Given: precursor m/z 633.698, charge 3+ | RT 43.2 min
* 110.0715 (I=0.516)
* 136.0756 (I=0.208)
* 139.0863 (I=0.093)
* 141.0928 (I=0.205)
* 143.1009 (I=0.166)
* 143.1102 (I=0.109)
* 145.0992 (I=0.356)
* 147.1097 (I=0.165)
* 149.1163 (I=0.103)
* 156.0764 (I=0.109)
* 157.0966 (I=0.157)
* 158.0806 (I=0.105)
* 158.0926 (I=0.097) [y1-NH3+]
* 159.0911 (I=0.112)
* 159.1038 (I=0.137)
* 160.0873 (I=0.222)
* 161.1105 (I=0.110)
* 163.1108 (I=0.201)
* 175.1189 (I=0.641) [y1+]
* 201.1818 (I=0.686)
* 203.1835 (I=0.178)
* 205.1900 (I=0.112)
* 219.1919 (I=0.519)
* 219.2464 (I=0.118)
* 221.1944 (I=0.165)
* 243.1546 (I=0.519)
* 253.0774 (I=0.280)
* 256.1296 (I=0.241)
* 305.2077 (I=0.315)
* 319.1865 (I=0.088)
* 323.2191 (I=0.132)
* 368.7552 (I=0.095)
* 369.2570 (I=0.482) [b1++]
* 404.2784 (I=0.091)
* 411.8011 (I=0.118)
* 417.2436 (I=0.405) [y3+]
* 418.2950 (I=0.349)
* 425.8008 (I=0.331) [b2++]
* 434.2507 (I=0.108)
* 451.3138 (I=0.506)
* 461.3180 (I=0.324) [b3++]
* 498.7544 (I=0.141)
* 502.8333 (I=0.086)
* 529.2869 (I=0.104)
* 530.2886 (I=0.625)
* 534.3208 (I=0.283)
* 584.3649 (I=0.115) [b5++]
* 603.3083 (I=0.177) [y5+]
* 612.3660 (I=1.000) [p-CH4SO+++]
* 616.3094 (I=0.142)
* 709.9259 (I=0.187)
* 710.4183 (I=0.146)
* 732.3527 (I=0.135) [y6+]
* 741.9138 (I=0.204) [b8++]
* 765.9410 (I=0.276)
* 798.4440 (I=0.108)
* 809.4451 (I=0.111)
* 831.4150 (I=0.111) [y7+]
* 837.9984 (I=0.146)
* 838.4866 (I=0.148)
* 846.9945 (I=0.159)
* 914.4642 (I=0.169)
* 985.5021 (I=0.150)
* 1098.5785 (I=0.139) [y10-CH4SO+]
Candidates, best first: {"[+304.2054]-K[+304.2054]LAM[+15.9949]VEADLER": 0.99}
Modified residues: an iTRAQ 8-plex tag on the N-terminus, an iTRAQ 8-plex tag on K1 and oxidation on M4
Formula: C68[13C]14H143N21[15N]2O25S
Share of listed intensity explained: 28%
Backbone bonds with an ion: 8 of 10
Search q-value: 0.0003
Neutral mass: 1898.072 Da
Order taken from the database: A7-D8, L9-E10

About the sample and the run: The analysed material came from Penaeus vannamei. Sample details: material: hepatopancreas; treatment: white spot syndrome virus infection; time: 12 h post infection. The peptides result from digestion with trypsin. Acquisition instrument: Q Exactive HF.